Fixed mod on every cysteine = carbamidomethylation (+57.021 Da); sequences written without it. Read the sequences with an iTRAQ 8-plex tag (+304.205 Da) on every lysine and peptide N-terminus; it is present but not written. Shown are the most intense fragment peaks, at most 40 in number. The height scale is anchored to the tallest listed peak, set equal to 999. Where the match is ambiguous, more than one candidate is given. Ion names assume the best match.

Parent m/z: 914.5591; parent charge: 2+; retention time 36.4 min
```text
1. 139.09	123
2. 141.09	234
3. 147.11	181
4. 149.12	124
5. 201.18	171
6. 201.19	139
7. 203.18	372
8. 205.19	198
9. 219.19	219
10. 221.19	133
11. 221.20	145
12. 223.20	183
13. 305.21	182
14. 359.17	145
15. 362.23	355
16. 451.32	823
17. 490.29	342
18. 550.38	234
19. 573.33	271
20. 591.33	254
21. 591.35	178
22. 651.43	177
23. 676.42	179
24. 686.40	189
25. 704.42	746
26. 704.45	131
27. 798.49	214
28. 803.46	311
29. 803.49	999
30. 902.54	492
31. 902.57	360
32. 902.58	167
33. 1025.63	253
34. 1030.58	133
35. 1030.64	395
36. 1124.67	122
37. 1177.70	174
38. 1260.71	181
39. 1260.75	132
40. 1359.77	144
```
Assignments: 451.32 y1 +K, 550.38 y2 +V, 651.43 y3 +T, 798.49 y4 +F, 1025.63 y6 +VQ, 1124.67 y7 +V, 362.23 b1 +G, 490.29 b2 +Q, 591.33 b3 +T, 704.42 b4 +L, 803.49 b5 +V, 902.57 b6 +V, 1030.64 b7 +Q, 1177.70 b8 +F, 573.33 b3-H2O, 686.40 b4-H2O, 1260.71 b9-H2O, 1359.77 b10-H2O, 676.42 a4, 305.21 tag ion
Suggested sequence: GQTLVVQFTVK (99%)
Modifications: only the fixed ones | Molecular formula: C70[13C]14H142N20[15N]2O22 | Precursor mass error: -2.3 ppm | Explained intensity: 63% | Backbone bonds with an ion: 10 of 10 | Protein: Calreticulin (Calr, P14211) | Residues: 88-98 | Taxon: Mus musculus | Precursor neutral mass: 1827.104 Da | Order taken from the database: none

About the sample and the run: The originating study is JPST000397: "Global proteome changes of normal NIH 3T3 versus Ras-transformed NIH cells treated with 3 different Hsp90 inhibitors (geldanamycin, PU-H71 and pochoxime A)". Organism(s): Mus musculus. The sample: material: cultured fibroblast cells; time: 24 h treatment; medium: DMEM with 10% fetal bovine serum; mixed in run: normal NIH-3T3 and Ras-transformed NIH-3T3 cells treated with vehicle (DMSO), geldanamycin, PU-H71 or pochoxime A. Digestion of the proteins employed trypsin. Tandem mass spectra were obtained on TripleTOF 5600.